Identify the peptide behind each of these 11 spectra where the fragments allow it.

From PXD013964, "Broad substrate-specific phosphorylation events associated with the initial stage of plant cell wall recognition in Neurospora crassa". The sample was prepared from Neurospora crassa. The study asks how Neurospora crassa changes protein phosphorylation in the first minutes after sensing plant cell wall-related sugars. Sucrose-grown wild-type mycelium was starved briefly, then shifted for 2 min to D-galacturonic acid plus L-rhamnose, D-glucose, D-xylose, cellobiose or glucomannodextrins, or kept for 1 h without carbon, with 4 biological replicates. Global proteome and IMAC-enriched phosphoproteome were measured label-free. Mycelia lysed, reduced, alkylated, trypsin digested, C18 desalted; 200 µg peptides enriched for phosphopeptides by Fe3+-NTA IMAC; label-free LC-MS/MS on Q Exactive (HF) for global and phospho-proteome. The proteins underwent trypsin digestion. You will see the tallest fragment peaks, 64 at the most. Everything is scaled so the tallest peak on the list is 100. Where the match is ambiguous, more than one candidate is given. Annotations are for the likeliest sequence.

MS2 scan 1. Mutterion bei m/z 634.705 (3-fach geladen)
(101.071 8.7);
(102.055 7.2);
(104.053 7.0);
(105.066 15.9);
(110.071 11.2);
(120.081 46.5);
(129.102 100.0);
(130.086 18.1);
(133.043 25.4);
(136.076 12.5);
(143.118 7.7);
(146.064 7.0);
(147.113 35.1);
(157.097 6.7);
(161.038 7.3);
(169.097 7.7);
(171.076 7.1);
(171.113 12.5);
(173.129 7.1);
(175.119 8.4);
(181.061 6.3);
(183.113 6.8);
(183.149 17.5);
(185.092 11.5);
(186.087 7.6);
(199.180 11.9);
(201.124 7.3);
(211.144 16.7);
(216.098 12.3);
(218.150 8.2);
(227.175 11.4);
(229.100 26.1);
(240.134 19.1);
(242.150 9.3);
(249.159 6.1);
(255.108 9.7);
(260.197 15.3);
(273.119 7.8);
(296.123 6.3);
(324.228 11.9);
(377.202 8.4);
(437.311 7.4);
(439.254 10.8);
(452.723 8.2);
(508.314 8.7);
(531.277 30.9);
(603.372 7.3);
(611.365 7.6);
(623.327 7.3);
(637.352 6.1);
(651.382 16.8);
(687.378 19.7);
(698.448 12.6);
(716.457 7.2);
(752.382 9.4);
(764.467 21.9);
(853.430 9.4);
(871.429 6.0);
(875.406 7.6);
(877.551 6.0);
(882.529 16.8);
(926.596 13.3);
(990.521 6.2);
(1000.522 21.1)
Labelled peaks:
147.113 y1 +K
377.202 y3 +SE(me)
603.372 y5 +LL
716.457 y6 +I
926.596 y8 +PL
216.098 b2 +SQ
129.102 y1-H2O
130.086 y1-NH3
698.448 y6-H2O
101.071 imm. Q
102.055 imm. E
120.081 imm. F
Top candidate: SQKVEFEKPLILLSE(me)K (40%); or something unlisted (60%)

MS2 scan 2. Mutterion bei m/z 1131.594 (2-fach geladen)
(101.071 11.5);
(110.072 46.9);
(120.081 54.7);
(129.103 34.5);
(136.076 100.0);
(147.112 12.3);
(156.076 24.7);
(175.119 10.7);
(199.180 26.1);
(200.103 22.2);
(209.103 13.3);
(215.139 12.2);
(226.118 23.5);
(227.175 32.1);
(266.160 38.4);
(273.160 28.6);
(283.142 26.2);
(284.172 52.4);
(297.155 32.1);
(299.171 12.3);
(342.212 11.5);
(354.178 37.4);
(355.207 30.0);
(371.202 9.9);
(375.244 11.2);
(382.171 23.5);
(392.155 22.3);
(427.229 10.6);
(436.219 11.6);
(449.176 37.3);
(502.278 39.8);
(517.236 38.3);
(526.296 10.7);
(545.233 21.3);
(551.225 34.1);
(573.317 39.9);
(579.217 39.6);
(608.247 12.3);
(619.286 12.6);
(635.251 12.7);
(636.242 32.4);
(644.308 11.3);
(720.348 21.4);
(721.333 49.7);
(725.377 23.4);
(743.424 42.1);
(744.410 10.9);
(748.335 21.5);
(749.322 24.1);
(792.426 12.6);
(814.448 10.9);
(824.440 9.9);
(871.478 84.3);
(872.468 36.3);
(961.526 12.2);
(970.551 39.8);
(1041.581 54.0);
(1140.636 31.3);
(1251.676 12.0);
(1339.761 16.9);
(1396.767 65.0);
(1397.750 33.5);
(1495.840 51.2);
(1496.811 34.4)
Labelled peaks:
147.112 y1 +K
284.172 y2 +H
355.207 y3 +A
502.278 y4 +F
573.317 y5 +A
743.424 y7 +GL
814.448 y8 +A
871.478 y9 +G
970.551 y10 +V
1041.581 y11 +A
1140.636 y12 +V
1339.761 y14 +AQ
1396.767 y15 +G
1495.840 y16 +V
129.103 y1-H2O
266.160 y2-H2O
1251.676 y13-NH3
579.217 b6-NH3
635.251 b7-H2O
636.242 b7-NH3
748.335 b8-H2O
749.322 b8-NH3
200.103 AQ internal
209.103 AH internal
299.171 AQV internal
392.155 YGGN internal
101.071 imm. Q
110.072 imm. H
120.081 imm. F
136.076 imm. Y
Top candidate: GFYGGNGIVGAQVAVGAGLAFAHK via the M+1 peak (95%)

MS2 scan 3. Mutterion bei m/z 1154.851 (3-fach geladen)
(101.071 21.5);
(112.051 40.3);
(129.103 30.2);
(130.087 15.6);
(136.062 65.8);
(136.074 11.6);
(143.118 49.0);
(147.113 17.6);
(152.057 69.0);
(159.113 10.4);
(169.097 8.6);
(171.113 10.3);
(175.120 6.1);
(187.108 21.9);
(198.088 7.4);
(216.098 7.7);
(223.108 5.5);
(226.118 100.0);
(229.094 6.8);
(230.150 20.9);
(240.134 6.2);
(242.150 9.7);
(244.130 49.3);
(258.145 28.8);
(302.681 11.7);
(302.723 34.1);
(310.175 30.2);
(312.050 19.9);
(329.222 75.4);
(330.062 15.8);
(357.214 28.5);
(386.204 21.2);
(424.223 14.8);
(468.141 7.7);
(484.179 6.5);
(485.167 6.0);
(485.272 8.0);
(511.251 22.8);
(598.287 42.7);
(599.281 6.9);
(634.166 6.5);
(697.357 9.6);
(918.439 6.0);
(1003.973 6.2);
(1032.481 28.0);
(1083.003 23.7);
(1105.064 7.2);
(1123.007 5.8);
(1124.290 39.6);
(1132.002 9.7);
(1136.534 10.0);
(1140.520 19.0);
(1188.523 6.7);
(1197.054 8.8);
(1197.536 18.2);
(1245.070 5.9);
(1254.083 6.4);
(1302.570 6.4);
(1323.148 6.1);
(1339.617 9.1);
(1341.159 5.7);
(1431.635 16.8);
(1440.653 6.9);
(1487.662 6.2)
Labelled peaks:
147.113 y1 +K
310.175 y2 +Y
424.223 y3 +N
511.251 y4 +S
598.287 y5 +S
697.357 y6 +V
1132.002 y25++
1302.570 y28++ +LNN
187.108 b2 +VS
244.130 b3 +G
357.214 b4 +I
485.272 b5 +Q
129.103 y1-H2O
130.087 y1-NH3
918.439 y20-H3PO4++
1003.973 y23-H3PO4++
1032.481 y24-H3PO4++
1083.003 y25-H3PO4++
1123.007 y25-H2O++
1197.054 y27-H3PO4++
169.097 b2-H2O
226.118 b3-H2O
1339.617 b14-H2O
159.113 a2
198.088 TGG-H2O internal
216.098 TGG internal
229.094 GGGG internal
240.134 SGI-H2O internal
258.145 SGI internal
386.204 SGIQ internal
101.071 imm. Q
136.074 imm. Y
Top candidate: VSGIQSNGDLNNTGGGGGGGGGTTGRPAS(ph)NSVSSNYK via the M+1 peak (40%); or VSGIQSNGDLNNTGGGGGGGGGTTGRPASNS(ph)VSSNYK via the M+1 peak (20%); or VSGIQSNGDLNNTGGGGGGGGGT(ph)TGRPASNSVSSNYK via the M+1 peak (10%); or VSGIQSNGDLNN(deam)TGGGGGGGGGT(ph)TGRPASNSVSSNYK (10%); or something unlisted (20%)

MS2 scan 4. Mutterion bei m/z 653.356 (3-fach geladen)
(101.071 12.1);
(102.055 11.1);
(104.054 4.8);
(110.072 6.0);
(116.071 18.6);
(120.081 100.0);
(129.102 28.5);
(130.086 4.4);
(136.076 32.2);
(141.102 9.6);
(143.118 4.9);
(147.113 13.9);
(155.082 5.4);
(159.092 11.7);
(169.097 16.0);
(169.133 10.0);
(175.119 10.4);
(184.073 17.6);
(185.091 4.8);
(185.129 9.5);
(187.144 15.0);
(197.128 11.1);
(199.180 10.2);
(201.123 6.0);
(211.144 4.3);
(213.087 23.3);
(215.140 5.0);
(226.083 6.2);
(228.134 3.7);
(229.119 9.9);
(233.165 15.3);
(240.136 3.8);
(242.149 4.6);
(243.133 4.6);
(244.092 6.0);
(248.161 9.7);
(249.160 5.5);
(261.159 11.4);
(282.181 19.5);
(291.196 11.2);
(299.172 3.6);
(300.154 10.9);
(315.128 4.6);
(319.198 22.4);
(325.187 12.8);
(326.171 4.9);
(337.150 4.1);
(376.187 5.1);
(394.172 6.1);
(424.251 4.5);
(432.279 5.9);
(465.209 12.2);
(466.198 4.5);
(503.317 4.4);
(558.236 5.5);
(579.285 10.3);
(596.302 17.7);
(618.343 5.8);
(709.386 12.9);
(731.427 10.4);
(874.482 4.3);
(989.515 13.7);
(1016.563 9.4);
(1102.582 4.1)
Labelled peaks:
147.113 y1 +K
248.161 y2 +T
319.198 y3 +A
432.279 y4 +I
503.317 y5 +A
618.343 y6 +D
731.427 y7 +I
874.482 y8 +E(me)
989.515 y9 +D
1102.582 y10 +I
244.092 b2 +EN
315.128 b3 +A
596.302 b6 +PAI
709.386 b7 +I
129.102 y1-H2O
130.086 y1-NH3
116.071 y2-NH3++
226.083 b2-H2O
394.172 b4-H2O
465.209 b5-H2O
466.198 b5-NH3
579.285 b6-NH3
102.055 a1
141.102 AP-CO internal
169.097 AP internal
185.129 AI internal
201.123 ID-CO internal
229.119 ID internal
233.165 IF-CO internal
261.159 IF internal
282.181 PAI internal
300.154 IDA internal
376.187 FID internal
120.081 imm. F
Top candidate: ENAPAIIFIDE(me)IDAIATK (85%); or something unlisted (15%)

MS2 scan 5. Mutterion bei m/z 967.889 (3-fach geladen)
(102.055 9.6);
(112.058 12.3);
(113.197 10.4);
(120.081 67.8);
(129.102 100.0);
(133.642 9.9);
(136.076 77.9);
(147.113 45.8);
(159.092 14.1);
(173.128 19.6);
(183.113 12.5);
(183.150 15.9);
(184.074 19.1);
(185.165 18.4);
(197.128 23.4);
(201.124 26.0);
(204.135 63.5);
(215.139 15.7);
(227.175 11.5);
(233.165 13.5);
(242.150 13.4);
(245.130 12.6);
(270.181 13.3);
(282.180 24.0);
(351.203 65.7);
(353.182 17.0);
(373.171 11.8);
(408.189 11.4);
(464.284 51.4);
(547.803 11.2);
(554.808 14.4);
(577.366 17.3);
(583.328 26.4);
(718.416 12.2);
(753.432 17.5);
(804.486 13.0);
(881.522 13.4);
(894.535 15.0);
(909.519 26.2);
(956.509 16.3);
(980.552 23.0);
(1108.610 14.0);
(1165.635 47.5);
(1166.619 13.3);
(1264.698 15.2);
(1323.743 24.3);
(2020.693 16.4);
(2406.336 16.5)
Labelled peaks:
147.113 y1 +K
204.135 y2 +G
351.203 y3 +F
464.284 y4 +L
577.366 y5 +L
804.486 y7 +QV
1323.743 y11
753.432 b8
909.519 b10 +GV
980.552 b11 +A
1108.610 b13 +GA
554.808 b13++
1165.635 b14 +G
583.328 b14++
1264.698 b15 +V
129.102 y1-H2O
881.522 a10
173.128 LS-CO internal
183.113 LS-H2O internal
201.124 LS internal
227.175 IL internal
242.150 QL internal
270.181 GVL internal
120.081 imm. F
136.076 imm. Y
Top candidate: GAGANILRGVAGAGVLSIYDQLQVLLFGK via the M+1 peak (90%)

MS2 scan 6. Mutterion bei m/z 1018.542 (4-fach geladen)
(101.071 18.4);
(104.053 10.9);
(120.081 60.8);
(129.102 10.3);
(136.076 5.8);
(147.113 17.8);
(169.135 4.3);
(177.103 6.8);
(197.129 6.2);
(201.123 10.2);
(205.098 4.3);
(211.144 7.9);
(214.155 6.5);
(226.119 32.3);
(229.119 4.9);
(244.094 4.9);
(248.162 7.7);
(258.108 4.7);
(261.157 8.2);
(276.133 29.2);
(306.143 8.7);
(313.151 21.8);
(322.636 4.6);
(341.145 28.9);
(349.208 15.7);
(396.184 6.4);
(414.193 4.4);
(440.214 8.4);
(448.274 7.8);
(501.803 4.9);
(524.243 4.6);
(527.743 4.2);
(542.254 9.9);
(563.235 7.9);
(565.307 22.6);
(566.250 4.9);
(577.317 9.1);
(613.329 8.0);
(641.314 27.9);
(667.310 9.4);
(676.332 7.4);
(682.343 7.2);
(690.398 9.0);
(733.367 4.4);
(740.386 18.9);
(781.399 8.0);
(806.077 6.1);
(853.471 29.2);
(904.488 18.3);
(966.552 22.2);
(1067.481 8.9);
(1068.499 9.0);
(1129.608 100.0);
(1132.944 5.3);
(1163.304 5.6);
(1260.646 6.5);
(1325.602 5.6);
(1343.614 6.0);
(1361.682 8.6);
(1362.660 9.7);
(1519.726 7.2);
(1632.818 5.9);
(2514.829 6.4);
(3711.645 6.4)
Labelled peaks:
147.113 y1 +K
248.162 y2 +T
349.208 y3 +T
448.274 y4 +V
577.317 y5 +E
690.398 y6 +L
904.488 y8 +DV
1129.608 y10 +PQ
565.307 y10++
205.098 b2 +GF
306.143 b3 +T
563.235 b5 +EQ
676.332 b6 +I
1343.614 b11
129.102 y1-H2O
1325.602 b11-H2O
177.103 a2
201.123 LS internal
211.144 LP internal
226.119 PQ internal
229.119 DI internal
244.094 QD internal
258.108 EQ internal
261.157 IF internal
313.151 PQS internal
341.145 PQD internal
440.214 PQDV internal
542.254 PQSTQ internal
682.343 PQDVLE internal
101.071 imm. Q
104.053 imm. M
120.081 imm. F
136.076 imm. Y
Top candidate: GFTEQIYDIFQ(deam)LLPQSTQVVLLSATM(ox)PQDVLEVTTK via the M+1 peak (45%); or GFTEQIYDIFQLLPQSTQVVLLSATM(ox)PQDVLEVTTK via the M+2 peak (40%); or something unlisted (15%)
Deamidation and a 13C precursor both add about 1 Da.

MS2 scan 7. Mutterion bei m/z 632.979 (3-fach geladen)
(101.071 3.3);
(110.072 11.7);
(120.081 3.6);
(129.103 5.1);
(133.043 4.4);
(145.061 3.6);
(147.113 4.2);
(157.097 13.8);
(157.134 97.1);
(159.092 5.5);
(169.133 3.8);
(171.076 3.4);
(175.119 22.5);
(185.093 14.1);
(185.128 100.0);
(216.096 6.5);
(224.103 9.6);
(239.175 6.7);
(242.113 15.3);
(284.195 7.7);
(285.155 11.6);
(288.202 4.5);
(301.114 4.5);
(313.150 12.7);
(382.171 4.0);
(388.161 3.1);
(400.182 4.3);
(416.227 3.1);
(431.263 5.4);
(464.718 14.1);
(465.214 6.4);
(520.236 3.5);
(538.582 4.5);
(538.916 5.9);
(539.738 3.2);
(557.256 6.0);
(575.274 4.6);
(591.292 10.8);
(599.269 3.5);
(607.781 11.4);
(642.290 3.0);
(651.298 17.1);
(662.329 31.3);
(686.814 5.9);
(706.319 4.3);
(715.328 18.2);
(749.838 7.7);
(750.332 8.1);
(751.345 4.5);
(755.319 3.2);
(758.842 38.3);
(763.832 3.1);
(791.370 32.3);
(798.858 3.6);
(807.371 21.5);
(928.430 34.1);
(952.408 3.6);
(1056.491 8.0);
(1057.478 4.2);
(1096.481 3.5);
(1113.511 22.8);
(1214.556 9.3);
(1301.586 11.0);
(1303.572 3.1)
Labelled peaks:
175.119 y1 +R
288.202 y2 +L
431.263 y3 +E(me)
591.292 y4 +C(cam)
662.329 y5 +A
791.370 y6 +E
928.430 y7 +H
464.718 y7++
1056.491 y8 +Q
1113.511 y9 +G
557.256 y9++
1214.556 y10 +T
607.781 y10++
1301.586 y11 +S
651.298 y11++
686.814 y12++ +A
715.328 y13++ +G
758.842 y14++ +S
807.371 y15++ +P
538.582 y15+++
185.128 b2 +AI
284.195 b3 +V
520.236 y8-NH3++
1096.481 y9-NH3
599.269 y10-NH3++
642.290 y11-H2O++
706.319 y13-H2O++
749.838 y14-H2O++
750.332 y14-NH3++
798.858 y15-NH3++
157.134 a2
145.061 SG internal
157.097 PS-CO internal
185.093 PS internal
216.096 SGA internal
224.103 PSG-H2O internal
242.113 PSG internal
313.150 PSGA internal
400.182 PSGAS internal
101.071 imm. Q
110.072 imm. H
133.043 imm. C(cam)
538.916 y15+++ isotope
Top candidate: AIVPSGASTGQHEAC(cam)E(me)LR (90%)

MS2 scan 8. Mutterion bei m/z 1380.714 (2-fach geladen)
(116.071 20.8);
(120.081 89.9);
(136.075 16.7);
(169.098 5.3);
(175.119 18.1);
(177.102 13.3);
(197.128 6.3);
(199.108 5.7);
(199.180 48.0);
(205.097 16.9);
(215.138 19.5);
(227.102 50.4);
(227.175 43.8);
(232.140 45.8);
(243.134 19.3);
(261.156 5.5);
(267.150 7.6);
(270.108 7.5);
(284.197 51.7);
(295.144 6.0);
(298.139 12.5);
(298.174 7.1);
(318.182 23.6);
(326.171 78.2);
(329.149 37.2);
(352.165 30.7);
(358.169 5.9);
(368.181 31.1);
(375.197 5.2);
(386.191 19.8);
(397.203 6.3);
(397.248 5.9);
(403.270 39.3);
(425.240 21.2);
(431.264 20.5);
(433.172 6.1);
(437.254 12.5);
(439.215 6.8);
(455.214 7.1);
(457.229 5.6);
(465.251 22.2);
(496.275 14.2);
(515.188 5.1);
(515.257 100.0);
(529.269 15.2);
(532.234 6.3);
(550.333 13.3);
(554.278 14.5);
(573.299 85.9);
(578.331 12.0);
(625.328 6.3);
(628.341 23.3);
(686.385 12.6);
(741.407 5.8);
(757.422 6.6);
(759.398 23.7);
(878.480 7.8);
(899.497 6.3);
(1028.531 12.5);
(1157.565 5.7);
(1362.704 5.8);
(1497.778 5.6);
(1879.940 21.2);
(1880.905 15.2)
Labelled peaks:
175.119 y1 +R
232.140 y2 +G
515.257 y5 +PAD
628.341 y6 +I
899.497 y9 +GTI
1028.531 y10 +E
1157.565 y11 +E
1497.778 y14 +LQV
243.134 b2 +EI
386.191 b3 +E(me)
457.229 b4 +A
554.278 b5 +P
368.181 b3-H2O
439.215 b4-H2O
215.138 a2
270.108 PGD internal
298.139 APE internal
326.171 PEV internal
425.240 IE(me)AP internal
496.275 PGDIL internal
Top candidate: EIE(me)APEVVPGDILQVEEGTIIPADGR (80%); or E(me)IEAPEVVPGDILQVEEGTIIPADGR (5%)
These differ only in where the modification sits.

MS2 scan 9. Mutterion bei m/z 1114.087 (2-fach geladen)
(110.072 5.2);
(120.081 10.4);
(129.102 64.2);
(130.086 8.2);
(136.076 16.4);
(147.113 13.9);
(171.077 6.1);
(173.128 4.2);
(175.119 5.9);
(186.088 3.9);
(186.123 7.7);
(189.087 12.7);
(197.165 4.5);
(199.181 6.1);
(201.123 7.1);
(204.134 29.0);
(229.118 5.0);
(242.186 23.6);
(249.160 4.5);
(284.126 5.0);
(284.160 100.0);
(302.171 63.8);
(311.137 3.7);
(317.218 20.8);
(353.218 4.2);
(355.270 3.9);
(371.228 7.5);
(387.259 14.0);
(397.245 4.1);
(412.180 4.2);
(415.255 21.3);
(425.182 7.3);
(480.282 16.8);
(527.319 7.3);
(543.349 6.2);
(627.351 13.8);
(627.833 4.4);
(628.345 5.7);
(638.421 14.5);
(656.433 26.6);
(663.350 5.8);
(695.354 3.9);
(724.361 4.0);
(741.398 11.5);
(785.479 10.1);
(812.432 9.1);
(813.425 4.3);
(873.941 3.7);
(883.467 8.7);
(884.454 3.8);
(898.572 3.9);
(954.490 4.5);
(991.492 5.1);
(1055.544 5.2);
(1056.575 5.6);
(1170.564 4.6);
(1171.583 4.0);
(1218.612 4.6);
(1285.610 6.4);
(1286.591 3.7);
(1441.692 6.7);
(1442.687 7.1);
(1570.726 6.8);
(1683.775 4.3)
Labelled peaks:
147.113 y1 +K
204.134 y2 +G
317.218 y3 +L
480.282 y4 +Y
627.351 y5 +F
741.398 y6 +N
812.432 y7 +A
883.467 y8 +A
1055.544 y10 +TA
1170.564 y11 +D
1285.610 y12 +D
1441.692 y14 +GV
1570.726 y15 +E
189.087 b2 +TS
302.171 b3 +L
415.255 b4 +I
543.349 b5 +K
656.433 b6 +I
785.479 b7 +E
873.941 b17++
129.102 y1-H2O
130.086 y1-NH3
186.123 y2-H2O
724.361 y6-NH3
171.077 b2-H2O
284.160 b3-H2O
397.245 b4-H2O
638.421 b6-H2O
627.833 b12-H2O++
663.350 b13-H2O++
387.259 a4
173.128 SL-CO internal
186.088 AN internal
201.123 SL internal
242.186 IK internal
311.137 FY internal
353.218 KIE-H2O internal
355.270 LIK internal
371.228 KIE internal
425.182 NFY internal
120.081 imm. F
136.076 imm. Y
1442.687 y14 isotope
Top candidate: TSLIKIEGVDDTAAANFYLGK via the M+1 peak (99%)

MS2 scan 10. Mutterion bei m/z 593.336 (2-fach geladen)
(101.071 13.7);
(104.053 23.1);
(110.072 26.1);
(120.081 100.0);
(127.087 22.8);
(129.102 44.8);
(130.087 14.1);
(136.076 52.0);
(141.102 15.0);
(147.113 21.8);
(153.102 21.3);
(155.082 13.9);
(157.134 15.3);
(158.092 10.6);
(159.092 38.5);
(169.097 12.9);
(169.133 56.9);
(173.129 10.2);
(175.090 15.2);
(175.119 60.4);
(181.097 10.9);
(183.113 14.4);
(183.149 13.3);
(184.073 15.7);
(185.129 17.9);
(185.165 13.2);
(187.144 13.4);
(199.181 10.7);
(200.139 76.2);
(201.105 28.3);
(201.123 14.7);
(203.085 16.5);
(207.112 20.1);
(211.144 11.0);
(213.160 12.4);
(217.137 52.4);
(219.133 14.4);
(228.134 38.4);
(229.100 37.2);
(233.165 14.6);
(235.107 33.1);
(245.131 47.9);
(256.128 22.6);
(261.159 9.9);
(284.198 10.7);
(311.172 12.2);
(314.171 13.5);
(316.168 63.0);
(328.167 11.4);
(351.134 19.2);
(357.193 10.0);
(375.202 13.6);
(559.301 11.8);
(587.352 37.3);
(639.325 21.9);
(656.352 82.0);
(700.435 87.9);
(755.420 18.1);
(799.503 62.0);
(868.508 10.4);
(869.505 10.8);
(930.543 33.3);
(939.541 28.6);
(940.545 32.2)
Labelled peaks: no assignments
Top candidate: unidentified

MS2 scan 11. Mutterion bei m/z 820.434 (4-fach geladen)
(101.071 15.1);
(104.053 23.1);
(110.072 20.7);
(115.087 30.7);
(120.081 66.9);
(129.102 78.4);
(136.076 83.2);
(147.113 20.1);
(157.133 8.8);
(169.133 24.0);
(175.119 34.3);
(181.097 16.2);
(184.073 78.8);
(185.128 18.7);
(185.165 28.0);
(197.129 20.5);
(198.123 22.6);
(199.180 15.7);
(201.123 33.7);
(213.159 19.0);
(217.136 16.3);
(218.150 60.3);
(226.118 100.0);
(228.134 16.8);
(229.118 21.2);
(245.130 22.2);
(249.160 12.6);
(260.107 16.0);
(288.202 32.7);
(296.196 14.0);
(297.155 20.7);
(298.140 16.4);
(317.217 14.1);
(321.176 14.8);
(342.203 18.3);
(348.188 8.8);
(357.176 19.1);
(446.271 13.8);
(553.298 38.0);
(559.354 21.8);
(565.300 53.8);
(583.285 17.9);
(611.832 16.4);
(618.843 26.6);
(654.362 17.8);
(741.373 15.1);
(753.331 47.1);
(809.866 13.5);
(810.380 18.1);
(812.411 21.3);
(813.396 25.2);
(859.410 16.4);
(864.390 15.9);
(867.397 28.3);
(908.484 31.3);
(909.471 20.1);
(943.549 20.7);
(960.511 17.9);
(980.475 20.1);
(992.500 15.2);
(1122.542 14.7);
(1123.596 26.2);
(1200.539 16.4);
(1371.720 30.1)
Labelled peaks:
175.119 y1 +R
446.271 y4 +SLA
559.354 y5 +L
908.484 y8 +SFD
867.397 b8
980.475 b9 +L
1122.542 b11 +AA
101.071 a2
342.203 LEV internal
348.188 AYL internal
104.053 imm. M
110.072 imm. H
120.081 imm. F
136.076 imm. Y
Top candidate: AGIHDMELLAAYLDALEVTDKVSFDLSLAR via the M+2 peak (60%); or something unlisted (40%)